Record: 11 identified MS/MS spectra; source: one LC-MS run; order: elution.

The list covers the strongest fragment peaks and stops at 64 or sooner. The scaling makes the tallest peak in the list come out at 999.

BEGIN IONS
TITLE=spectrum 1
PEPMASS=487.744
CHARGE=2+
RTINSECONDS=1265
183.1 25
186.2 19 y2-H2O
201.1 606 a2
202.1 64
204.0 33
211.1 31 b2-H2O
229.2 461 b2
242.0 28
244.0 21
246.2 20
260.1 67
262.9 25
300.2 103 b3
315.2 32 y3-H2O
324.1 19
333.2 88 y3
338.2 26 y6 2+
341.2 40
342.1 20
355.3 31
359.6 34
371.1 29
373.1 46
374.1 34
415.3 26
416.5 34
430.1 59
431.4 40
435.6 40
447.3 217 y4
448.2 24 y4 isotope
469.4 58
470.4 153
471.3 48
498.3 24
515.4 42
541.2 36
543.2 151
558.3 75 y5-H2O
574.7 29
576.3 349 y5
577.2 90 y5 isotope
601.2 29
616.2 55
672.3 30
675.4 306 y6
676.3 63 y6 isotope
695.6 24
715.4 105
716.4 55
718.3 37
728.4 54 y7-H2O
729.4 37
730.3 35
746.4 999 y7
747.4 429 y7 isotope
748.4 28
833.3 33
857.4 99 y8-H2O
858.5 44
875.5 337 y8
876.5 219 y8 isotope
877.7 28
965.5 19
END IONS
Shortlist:
* VEAVENEGK (prob. 99%)

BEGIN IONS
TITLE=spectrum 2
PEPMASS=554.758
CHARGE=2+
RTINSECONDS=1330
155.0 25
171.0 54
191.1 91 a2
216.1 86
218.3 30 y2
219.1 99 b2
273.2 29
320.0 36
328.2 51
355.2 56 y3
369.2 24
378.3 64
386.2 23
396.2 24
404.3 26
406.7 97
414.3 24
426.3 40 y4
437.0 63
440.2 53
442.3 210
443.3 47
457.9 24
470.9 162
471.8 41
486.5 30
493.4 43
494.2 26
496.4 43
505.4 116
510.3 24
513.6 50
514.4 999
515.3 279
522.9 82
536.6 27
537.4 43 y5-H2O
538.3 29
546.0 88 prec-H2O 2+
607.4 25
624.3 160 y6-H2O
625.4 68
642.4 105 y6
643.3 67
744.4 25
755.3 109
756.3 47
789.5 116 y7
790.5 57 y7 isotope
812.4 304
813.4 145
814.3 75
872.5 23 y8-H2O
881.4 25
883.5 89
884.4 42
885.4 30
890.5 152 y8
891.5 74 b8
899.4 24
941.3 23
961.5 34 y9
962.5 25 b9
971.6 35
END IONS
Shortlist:
* M[Oxidation]ATFSEAHAK (prob. 99%)

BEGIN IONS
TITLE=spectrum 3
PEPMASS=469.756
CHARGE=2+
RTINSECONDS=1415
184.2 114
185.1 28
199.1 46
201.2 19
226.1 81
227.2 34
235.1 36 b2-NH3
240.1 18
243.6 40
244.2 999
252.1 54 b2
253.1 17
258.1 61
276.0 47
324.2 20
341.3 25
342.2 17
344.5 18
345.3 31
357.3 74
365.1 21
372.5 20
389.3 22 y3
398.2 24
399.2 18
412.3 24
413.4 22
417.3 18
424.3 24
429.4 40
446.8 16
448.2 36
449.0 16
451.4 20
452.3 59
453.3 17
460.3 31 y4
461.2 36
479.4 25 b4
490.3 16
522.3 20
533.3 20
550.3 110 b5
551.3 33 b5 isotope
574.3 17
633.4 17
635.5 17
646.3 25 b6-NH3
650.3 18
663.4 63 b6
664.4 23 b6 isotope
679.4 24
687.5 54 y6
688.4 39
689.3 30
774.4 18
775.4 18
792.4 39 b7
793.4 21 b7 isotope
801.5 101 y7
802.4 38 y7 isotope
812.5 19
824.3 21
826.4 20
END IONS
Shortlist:
* HNLNALEK (prob. 99%)

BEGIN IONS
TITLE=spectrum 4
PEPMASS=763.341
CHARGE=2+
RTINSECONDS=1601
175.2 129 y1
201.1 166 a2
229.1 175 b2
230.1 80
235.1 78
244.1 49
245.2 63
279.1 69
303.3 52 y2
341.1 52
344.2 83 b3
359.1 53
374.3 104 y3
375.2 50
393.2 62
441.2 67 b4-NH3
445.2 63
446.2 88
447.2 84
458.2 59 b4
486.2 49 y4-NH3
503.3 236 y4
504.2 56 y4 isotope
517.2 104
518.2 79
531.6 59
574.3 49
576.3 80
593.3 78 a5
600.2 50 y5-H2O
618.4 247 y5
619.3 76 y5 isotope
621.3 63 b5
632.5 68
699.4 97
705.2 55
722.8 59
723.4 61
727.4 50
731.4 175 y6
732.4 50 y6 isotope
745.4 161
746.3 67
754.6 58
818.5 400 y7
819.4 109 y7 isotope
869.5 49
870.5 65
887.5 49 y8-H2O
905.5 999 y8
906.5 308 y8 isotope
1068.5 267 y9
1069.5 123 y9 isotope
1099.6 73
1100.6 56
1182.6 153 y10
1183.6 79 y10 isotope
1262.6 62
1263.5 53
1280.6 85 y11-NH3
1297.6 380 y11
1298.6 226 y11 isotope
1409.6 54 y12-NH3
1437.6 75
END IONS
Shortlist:
* VEDNYSSLDEAQR (prob. 99%)

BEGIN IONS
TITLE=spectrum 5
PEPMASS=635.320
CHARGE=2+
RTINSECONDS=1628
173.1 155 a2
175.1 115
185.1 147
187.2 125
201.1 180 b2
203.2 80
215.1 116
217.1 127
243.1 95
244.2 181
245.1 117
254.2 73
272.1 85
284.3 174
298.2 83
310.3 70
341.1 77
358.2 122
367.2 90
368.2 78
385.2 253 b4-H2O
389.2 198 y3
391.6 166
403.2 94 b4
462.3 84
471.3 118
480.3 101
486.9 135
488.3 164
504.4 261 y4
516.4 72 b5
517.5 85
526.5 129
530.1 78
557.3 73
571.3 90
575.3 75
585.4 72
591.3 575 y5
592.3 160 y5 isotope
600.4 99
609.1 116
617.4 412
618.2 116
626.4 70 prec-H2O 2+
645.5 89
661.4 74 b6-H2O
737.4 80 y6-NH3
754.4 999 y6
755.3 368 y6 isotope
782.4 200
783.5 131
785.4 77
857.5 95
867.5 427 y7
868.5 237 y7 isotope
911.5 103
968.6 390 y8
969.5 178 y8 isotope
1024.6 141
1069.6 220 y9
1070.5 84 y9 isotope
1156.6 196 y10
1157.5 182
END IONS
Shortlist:
* LSTTLYSDNQK (prob. 99%)

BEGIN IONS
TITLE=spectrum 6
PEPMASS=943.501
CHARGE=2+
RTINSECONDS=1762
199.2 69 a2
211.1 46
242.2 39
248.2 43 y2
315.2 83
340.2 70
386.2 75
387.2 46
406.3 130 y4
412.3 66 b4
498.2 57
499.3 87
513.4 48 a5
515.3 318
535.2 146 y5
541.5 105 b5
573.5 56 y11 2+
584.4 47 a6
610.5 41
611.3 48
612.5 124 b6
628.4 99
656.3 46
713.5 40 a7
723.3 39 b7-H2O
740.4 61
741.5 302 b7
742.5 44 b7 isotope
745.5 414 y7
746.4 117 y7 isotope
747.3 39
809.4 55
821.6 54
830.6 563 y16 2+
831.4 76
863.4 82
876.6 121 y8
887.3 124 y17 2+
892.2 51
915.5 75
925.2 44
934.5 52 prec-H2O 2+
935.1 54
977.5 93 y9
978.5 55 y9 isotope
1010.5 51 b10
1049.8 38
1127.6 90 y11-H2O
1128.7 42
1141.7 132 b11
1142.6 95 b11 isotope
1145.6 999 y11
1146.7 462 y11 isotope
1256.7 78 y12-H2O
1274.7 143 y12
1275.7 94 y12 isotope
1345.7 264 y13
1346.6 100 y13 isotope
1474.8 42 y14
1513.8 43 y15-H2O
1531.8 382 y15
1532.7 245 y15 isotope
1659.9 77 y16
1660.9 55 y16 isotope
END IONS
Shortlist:
* ILKGEAEPATMPIESATK (prob. 99%)

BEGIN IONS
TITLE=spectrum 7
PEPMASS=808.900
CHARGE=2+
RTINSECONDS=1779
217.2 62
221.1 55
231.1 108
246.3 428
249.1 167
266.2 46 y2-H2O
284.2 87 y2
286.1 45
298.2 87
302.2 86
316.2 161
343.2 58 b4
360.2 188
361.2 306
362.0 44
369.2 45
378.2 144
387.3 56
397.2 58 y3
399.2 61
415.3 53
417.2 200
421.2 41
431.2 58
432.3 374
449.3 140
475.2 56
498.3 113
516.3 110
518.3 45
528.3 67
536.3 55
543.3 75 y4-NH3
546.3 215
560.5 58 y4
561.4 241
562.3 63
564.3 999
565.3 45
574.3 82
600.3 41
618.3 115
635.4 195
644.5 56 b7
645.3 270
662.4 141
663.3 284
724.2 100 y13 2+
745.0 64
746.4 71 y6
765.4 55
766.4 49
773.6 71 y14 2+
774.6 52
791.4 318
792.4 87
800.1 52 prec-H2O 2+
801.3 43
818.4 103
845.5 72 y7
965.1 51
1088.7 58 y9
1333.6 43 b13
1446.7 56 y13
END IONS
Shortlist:
* AVGDDADKVADYLHK (prob. 90%)

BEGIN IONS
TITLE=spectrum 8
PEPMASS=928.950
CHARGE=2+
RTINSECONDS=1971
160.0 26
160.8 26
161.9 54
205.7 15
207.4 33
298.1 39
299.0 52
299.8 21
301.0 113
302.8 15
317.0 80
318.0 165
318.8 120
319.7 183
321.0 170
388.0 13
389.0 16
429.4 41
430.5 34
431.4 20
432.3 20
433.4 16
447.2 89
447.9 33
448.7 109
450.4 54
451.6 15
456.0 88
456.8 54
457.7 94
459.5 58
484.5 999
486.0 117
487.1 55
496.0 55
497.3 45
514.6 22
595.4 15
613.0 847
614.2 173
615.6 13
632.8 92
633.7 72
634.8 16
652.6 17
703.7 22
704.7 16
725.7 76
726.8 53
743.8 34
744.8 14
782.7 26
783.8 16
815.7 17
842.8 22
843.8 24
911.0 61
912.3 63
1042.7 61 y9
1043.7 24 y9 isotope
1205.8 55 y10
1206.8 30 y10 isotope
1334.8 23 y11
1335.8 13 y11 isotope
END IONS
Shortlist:
* DYDEEYLSVTEPIRK (prob. 90%)

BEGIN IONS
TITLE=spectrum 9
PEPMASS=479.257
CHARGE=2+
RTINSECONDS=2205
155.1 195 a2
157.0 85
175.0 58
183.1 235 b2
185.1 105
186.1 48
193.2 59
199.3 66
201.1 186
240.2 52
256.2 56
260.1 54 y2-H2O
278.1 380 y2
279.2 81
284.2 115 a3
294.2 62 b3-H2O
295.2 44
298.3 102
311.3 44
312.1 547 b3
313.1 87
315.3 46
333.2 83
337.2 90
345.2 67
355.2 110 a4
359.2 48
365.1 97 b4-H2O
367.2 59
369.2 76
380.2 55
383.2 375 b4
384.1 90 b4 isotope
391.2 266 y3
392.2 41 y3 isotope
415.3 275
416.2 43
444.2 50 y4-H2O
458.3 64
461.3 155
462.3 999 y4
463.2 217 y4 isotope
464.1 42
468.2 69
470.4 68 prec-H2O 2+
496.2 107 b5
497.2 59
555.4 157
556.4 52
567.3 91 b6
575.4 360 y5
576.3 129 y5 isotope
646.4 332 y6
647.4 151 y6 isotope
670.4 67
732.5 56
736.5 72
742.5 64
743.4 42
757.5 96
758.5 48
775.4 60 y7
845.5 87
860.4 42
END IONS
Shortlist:
* [Gln->pyro-Glu]-QAEAIALMK (prob. 99%)

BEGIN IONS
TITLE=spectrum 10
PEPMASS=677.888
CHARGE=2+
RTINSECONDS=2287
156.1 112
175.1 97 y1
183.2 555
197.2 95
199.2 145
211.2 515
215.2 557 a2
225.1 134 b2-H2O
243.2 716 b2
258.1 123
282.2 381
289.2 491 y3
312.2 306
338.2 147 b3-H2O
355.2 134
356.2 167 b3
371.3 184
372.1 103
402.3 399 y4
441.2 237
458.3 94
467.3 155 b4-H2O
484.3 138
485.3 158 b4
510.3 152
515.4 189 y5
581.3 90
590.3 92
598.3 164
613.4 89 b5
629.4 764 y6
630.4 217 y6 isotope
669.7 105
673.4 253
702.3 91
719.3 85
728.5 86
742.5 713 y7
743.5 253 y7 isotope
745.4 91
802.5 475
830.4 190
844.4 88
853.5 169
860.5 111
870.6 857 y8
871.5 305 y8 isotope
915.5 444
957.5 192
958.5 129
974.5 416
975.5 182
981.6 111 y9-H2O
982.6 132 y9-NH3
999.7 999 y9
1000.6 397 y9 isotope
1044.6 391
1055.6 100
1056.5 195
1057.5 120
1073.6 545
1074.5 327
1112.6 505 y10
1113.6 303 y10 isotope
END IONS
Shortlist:
* ELLEQLNIIGGR (prob. 99%)

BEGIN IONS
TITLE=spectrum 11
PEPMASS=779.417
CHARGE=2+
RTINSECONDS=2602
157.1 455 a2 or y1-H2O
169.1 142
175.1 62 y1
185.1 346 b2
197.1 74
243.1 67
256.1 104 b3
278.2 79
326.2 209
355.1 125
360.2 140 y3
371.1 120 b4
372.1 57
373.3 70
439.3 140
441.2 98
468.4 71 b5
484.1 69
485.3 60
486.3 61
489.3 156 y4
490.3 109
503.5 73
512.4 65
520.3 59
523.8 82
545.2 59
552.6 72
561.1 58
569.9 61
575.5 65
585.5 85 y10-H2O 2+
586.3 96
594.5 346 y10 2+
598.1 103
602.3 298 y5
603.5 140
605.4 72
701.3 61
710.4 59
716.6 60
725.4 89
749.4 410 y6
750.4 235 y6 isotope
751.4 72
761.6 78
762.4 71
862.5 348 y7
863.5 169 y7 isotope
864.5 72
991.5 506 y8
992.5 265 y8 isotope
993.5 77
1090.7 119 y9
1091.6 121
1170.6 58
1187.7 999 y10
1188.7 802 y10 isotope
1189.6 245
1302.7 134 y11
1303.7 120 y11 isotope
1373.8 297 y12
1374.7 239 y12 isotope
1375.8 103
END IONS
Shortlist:
* AIADPVELFLEANR (prob. 99%)

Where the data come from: The digestion used trypsin. Instrument: Orbitrap Fusion Lumos, HCD. MS2 resolution: low (0.5 m/z tolerance).